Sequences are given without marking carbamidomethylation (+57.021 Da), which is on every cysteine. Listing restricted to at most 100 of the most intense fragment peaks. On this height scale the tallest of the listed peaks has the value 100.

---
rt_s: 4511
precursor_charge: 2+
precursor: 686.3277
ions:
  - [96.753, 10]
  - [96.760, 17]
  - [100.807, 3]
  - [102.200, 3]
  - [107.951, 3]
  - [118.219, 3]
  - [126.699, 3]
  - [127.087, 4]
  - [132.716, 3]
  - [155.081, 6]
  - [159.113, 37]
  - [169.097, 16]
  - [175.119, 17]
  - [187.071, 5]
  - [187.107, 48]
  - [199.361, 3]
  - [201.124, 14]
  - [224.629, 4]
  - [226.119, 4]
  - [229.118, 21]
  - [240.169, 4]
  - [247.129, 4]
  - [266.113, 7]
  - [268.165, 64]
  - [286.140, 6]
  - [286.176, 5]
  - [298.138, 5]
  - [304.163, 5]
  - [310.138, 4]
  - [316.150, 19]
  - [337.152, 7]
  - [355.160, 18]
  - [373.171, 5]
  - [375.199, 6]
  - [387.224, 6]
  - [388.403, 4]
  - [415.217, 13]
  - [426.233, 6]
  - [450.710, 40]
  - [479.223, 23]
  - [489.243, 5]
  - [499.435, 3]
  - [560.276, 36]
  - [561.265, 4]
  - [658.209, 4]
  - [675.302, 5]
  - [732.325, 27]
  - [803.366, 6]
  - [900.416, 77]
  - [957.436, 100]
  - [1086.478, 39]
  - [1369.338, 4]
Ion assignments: 175.119 [y1+ +R], 304.163 [y2+ +E], 375.199 [y3+ +A], 489.243 [y4+ +N], 560.276 [y5+ +A], 675.302 [y6+ +D], 732.325 [y7+ +G], 803.366 [y8+ +A], 900.416 [y9+ +P], 450.710 [y9++], 957.436 [y10+ +G], 479.223 [y10++], 1086.478 [y11+ +E], 187.107 [b2+ +VS], 286.176 [b3+ +V], 415.217 [b4+ +E], 169.097 [b2-H2O+], 268.165 [b3-H2O+], 159.113 [a2+], 387.224 [a4+], 127.087 [internal-GP-CO], 155.081 [internal-GP], 187.071 [internal-EG], 201.124 [internal-VE-CO], 226.119 [internal-GPA], 229.118 [internal-VE], 286.140 [internal-VEG], 298.138 [internal-SVE-H2O], 316.150 [internal-SVE], 355.160 [internal-EGPA], 373.171 [internal-SVEG]
Interpretation: VSVEGPAGDANAER
Reliability: confident
Lower-ranked matches: -
Modified residues: none
Formula: C55H90N18O23
Precursor error: -1.3 ppm
Bond coverage: 12 of 13
Observed mass: 1370.641 Da
Order not shown by the fragments: V1-S2

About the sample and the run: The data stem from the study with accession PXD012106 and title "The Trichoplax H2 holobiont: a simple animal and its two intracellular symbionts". The sample originates from Trichoplax sp. H2. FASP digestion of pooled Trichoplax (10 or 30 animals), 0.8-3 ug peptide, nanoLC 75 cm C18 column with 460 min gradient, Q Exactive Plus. Sample details: material: whole animals. Proteins were cut into peptides with trypsin. Note that fragmentation was by HCD.